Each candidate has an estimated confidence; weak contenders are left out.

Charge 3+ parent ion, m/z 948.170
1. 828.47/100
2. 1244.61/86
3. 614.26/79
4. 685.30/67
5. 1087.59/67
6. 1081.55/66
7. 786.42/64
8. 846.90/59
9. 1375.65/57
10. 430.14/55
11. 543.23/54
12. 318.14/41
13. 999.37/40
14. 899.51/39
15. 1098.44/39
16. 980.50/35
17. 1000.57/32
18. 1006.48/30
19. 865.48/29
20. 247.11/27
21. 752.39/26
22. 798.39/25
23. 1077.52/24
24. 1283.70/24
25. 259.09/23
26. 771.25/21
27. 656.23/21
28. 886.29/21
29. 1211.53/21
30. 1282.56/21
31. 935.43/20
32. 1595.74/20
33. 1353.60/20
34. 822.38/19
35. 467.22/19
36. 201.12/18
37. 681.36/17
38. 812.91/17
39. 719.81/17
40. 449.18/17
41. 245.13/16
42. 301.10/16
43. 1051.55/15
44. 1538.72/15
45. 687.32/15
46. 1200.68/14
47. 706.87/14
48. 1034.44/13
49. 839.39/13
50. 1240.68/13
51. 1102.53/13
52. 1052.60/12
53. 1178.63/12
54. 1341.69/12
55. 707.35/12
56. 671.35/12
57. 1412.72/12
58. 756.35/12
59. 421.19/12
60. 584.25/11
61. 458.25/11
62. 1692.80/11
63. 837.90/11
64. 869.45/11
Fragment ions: 828.47 is y7 | 899.51 is y8 +A | 1000.57 is y9 +T | 1087.59 is y10 +S | 1200.68 is y11 +L | 980.50 is y18 2+ | 786.42 is b7 | 1178.63 is b11 | 1341.69 is b12 +Y | 671.35 is b12 2+ | 1412.72 is b13 +A | 706.87 is b13 2+ | 1283.70 is y12-H2O | 865.48 is b8-H2O | 812.91 is b15-H2O 2+ | 869.45 is b16-H2O 2+
Proposed sequence: RPLGNFTPPPTYAETLSTAPLASWVR
Confidence: 90%
Lower-ranked matches: nothing close
Modifications: none; Formula: C131H200N34O37; Intensity explained: 28%; Cleavages seen: 10 of 25; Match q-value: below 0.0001; From protein: Synaptopodin (SYNPO, A0A8I3X673); Position in protein: 731-756; Taxon: Callithrix jacchus; Neutral mass: 2841.488 Da; Residues whose order the peaks leave open: R1-T7, P9-T11, E14-T15, P20-R26
Another precursor seems to contribute: GFPGYMYTDLATIYER [z=2] - 467.22 is y3 | 681.36 is y5 | 752.39 is y6 | 1081.55 is y9 | 1244.61 is y10 | 1375.65 is y11 | 1538.72 is y12 | 1595.74 is y13 | 1692.80 is y14

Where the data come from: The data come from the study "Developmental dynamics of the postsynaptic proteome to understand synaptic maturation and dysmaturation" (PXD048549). Organisms in this study: Callithrix jacchus and Mus musculus. The study tracks how the protein composition of the postsynaptic density changes during brain development in mice (2 to 12 weeks) and common marmosets (0 to 24 months) using label-free proteomics of purified postsynaptic density fractions. This dataset holds a single marmoset brain run, so it supports no within-dataset comparison. The sample: health: normal; time: adult; extract: postsynaptic density fraction. Cleaved with trypsin. Spectra were acquired by HCD fragmentation; the instrument was Q Exactive HF-X.